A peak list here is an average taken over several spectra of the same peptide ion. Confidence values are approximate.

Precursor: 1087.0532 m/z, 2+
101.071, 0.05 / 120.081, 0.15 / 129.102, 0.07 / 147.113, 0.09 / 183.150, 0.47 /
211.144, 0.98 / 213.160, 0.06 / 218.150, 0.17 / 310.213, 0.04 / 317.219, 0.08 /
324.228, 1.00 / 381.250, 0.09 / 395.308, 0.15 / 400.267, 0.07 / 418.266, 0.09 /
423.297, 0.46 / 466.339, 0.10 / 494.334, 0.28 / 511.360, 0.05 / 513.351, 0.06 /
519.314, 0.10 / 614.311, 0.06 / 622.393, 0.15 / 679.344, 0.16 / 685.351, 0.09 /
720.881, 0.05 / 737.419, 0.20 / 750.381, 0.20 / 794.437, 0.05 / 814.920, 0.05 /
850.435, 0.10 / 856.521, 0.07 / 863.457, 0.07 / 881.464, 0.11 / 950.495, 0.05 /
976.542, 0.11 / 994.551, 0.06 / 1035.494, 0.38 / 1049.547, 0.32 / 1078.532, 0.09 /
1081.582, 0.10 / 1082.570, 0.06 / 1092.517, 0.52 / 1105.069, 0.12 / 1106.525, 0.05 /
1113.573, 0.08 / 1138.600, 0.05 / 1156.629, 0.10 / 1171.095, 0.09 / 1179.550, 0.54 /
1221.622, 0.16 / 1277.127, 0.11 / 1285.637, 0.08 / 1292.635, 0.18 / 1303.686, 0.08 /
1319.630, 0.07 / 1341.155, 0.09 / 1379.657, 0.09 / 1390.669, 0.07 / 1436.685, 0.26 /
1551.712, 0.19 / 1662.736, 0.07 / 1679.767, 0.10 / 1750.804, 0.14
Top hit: PIIVAQDGSLSGPGMAC[Carbamidomethyl]TTVAK - very high
Molecular formula: C92H157N25O31S2; Monoisotopic mass: 2172.0919 Da; Cleavages seen: 18 of 21; Source protein: Endolytic peptidoglycan transglycosylase RlpA (rlpA, P10100); Location: 168-189; Protein's organism: Escherichia coli
Peak annotations:
101.071, 0.05 imm. Q / 120.081, 0.15 unknown / 129.102, 0.07 y1-H2O / 147.113, 0.09 y1 / 183.150, 0.47 a2 /
211.144, 0.98 b2 / 213.160, 0.06 internal IV / 218.150, 0.17 y2 / 310.213, 0.04 unknown / 317.219, 0.08 y3 /
324.228, 1.00 b3 / 381.250, 0.09 unknown / 395.308, 0.15 a4 / 400.267, 0.07 unknown / 418.266, 0.09 y4 /
423.297, 0.46 b4 / 466.339, 0.10 a5 / 494.334, 0.28 b5 / 511.360, 0.05 unknown / 513.351, 0.06 unknown /
519.314, 0.10 y5 / 614.311, 0.06 unknown / 622.393, 0.15 b6 / 679.344, 0.16 y6 / 685.351, 0.09 unknown /
720.881, 0.05 unknown / 737.419, 0.20 b7 / 750.381, 0.20 y7 / 794.437, 0.05 b8 / 814.920, 0.05 unknown /
850.435, 0.10 unknown / 856.521, 0.07 unknown / 863.457, 0.07 b9-H2O / 881.464, 0.11 b9 / 950.495, 0.05 unknown /
976.542, 0.11 b10-H2O / 994.551, 0.06 b10 / 1035.494, 0.38 y10 / 1049.547, 0.32 unknown / 1078.532, 0.09 precursor-NH3 2+ /
1081.582, 0.10 b11 / 1082.570, 0.06 b11 13C / 1092.517, 0.52 y11 / 1105.069, 0.12 unknown / 1106.525, 0.05 unknown /
1113.573, 0.08 unknown / 1138.600, 0.05 b12 / 1156.629, 0.10 unknown / 1171.095, 0.09 unknown / 1179.550, 0.54 y12 /
1221.622, 0.16 unknown / 1277.127, 0.11 unknown / 1285.637, 0.08 unknown / 1292.635, 0.18 unknown / 1303.686, 0.08 unknown /
1319.630, 0.07 unknown / 1341.155, 0.09 unknown / 1379.657, 0.09 y14 / 1390.669, 0.07 unknown / 1436.685, 0.26 y15 /
1551.712, 0.19 y16 / 1662.736, 0.07 y17-NH3 / 1679.767, 0.10 y17 / 1750.804, 0.14 y18

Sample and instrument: organism=Escherichia coli. MS/MS fragmentation: HCD.